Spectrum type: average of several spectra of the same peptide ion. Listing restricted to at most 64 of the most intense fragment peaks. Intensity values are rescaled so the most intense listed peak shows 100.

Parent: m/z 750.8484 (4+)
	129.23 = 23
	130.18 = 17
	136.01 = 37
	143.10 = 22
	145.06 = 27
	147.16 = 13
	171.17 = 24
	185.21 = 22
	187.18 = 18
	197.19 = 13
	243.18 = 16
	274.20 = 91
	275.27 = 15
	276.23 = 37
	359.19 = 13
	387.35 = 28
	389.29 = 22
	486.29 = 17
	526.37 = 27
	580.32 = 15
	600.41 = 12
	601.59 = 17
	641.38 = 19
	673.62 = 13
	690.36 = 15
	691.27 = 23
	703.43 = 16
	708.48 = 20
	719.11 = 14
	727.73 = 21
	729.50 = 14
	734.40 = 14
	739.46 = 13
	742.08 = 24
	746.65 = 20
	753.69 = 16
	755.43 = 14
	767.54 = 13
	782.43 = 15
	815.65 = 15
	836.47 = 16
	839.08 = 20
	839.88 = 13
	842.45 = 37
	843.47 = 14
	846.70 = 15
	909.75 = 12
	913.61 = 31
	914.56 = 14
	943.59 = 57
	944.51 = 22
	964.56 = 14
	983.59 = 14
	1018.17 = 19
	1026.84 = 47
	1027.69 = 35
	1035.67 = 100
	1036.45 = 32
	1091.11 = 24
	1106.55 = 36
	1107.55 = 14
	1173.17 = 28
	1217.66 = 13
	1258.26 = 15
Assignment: SGEIVAVFQPSHEEQQQYTSNDHNQK (almost certain)
Intensity explained: 46%
Fragment ions:
m/z 1035.67: y17 2+
m/z 274.20: b3
m/z 943.59: y8 or y15 2+
m/z 842.45: y7
m/z 136.01: imm(Y)
m/z 1106.55: y9
m/z 913.61: b9-H2O
m/z 387.35: b4
m/z 1173.17: y19 2+
m/z 526.37: y4
m/z 145.06: b2
m/z 129.23: y1-H2O
m/z 389.29: y3
m/z 641.38: y5
m/z 486.29: b5
m/z 815.65: y20 3+
m/z 1258.26: y21 2+
m/z 275.27: y2
m/z 843.47: y7 M+1
m/z 755.43: y6
m/z 1107.55: y9 M+1
m/z 147.16: y1

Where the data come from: This one is from Zea mays. MS/MS fragmentation: HCD. Fragment m/z values are accurate only to about 0.5.